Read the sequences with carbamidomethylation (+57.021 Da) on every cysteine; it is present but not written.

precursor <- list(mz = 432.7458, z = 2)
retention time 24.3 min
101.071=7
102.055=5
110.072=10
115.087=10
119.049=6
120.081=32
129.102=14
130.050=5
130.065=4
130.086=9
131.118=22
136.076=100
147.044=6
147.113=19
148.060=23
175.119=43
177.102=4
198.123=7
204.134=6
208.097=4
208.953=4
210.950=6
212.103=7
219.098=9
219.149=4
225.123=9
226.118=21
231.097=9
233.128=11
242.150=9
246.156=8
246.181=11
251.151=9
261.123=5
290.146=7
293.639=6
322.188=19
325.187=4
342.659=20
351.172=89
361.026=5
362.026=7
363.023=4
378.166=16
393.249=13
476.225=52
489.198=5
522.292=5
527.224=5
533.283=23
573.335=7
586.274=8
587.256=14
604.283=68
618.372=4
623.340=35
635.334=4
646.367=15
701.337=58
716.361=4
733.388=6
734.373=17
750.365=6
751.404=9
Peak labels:
147.11  y1
246.18  y2
393.25  y3
522.29  y4
623.34  y5
751.40  y6
242.15  b2
129.10  y1-18
130.09  y1-17
733.39  y6-18
734.37  y6-17
225.12  b2-17
325.19  b3-18
378.17  internal TEF
101.07  imm. Q
102.06  imm. E
120.08  imm. F
Candidate sequences:
1. LQTEFVK (prob. 0.99)
Elemental formula: C40H65N9O12
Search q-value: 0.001
From protein: GDP-polyphosphate phosphotransferase (ppk2, O05877)
Location: 45-51
Taxon: Mycobacterium tuberculosis
Order taken from the database: none

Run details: Species in the dataset: Homo sapiens and Mycobacterium tuberculosis H37Rv. Conditions of this sample: material: exhaled breath condensate; extract: total protein, trypsin digest. The enzyme used for digestion was trypsin. Analysis was carried out on Q Exactive HF-X.